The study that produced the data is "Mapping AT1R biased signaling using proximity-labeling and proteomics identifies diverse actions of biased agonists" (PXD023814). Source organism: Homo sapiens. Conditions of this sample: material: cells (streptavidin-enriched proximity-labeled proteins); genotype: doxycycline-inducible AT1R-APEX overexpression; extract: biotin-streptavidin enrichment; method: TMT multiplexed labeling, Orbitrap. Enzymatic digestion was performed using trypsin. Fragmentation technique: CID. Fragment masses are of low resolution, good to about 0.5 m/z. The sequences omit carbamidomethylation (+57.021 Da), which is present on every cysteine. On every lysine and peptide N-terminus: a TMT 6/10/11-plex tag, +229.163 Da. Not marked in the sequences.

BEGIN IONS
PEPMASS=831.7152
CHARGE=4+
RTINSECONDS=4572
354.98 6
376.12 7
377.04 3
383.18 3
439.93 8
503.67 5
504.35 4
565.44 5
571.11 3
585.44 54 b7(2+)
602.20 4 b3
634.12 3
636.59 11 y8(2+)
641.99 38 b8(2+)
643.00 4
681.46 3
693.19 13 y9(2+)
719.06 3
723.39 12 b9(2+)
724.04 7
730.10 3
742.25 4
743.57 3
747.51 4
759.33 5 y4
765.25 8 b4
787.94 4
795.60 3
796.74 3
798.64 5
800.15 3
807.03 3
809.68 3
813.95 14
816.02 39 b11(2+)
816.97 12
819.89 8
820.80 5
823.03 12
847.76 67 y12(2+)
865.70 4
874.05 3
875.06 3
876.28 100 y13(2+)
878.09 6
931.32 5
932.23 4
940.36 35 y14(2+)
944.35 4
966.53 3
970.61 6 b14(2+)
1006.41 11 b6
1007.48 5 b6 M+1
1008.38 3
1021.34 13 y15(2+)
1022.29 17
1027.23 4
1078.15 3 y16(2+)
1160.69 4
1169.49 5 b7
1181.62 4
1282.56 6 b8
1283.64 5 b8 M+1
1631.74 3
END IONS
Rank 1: FPQYLQYLYQGPIVLNPWDQVKR
Estimated confidence: confident
Mods: only the fixed ones | Formula: C154[13C]8H241N35[15N]2O38 | Mass error: +1.3 ppm | Matched intensity: 67% | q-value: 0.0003 | Taxon: Bos taurus | Precursor neutral mass: 3322.832 Da | Residues whose order the peaks leave open: F1-Q3, L5-Q6, P12-V14, N16-D19, Q20-R23